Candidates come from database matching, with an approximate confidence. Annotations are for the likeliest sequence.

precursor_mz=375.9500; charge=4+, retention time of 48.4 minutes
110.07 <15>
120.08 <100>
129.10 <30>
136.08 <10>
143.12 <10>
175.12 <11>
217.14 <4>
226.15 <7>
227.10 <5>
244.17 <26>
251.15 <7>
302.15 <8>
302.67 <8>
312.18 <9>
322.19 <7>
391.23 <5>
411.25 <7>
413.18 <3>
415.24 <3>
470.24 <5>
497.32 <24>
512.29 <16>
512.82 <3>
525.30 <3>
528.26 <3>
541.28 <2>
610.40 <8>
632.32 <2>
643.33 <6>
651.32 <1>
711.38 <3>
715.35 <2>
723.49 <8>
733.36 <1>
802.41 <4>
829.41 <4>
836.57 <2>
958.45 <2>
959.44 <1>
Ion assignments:
- H immonium, 110.07
- F immonium, 120.08
- y1, 175.12
- internal KP, 226.15
- internal PE, 227.10
- y2, 312.18
- y3, 411.25
- internal PEW, 413.18
- y4, 512.29
- y8^2, 528.26
- internal KPEW, 541.28
- y5, 643.33
- y6, 829.41
- y7, 958.45
Peptide matches:
- FGIKPEWMTVHR: 99%
Elemental formula: C70H105N19O16S | Monoisotopic mass: 1499.7707 Da | Explained intensity: 51% | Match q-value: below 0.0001 | Organism: Mus musculus | Observed mass: 1499.771 Da | Stretches of unproven order: F1-K4
Likely co-fragmented peptide: ALHFYTFPK (3+, m/z 375.20): y2 244.17, b3 322.19, y3 391.23, b5 632.32, b6 733.36, y6 802.41

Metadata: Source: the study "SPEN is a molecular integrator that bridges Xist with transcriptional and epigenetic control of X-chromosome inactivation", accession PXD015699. The sample was sourced from Mus musculus. The sample: material: nuclear extract; extract: GFP-trap immunoprecipitate. Proteolysis: trypsin. Data were collected with HCD fragmentation on Q Exactive HF-X.